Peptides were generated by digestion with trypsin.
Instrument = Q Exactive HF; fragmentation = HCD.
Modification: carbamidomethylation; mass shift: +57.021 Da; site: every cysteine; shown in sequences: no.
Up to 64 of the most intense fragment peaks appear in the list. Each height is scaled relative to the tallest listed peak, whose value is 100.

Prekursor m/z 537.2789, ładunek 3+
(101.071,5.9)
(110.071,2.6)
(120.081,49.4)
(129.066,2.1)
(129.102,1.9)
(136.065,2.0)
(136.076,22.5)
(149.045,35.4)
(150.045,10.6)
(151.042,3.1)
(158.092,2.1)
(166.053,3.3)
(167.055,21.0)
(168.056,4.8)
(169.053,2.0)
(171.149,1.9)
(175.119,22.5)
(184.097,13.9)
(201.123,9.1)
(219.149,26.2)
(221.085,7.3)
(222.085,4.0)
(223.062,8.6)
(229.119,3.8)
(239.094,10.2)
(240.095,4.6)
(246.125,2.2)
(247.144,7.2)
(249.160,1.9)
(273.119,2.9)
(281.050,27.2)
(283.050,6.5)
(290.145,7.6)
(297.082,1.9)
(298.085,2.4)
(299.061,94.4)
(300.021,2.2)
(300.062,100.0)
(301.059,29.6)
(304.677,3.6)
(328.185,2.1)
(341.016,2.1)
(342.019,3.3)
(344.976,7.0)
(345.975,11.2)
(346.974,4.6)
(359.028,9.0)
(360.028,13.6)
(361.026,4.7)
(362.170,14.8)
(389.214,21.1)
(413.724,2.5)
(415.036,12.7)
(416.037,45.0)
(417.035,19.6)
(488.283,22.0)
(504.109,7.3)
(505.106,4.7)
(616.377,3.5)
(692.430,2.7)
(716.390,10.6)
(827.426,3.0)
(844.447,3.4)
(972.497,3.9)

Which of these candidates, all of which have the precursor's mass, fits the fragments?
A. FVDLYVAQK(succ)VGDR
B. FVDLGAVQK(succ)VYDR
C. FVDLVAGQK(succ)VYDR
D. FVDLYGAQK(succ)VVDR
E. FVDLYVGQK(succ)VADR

D (FVDLYGAQK(succ)VVDR). Matched b and y ions by option: 5 for A, 4 for B, 4 for C, 9 for D and 5 for E.

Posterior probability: 99%
Assigned peaks:
- 120.081: F immonium
- 219.149: a2
- 136.076: Y immonium
- 175.119: y1
- 488.283: y4
- 389.214: y3
- 362.170: b3
- 716.390: y5
- 290.145: y2
- 247.144: b2
- 101.071: Q immonium
- 972.497: y8
- 844.447: y6
- 827.426: y6-NH3
- 273.119: y2-NH3
- 413.724: y6-H2O(2+)
- 158.092: y1-NH3
- 328.185: int VDL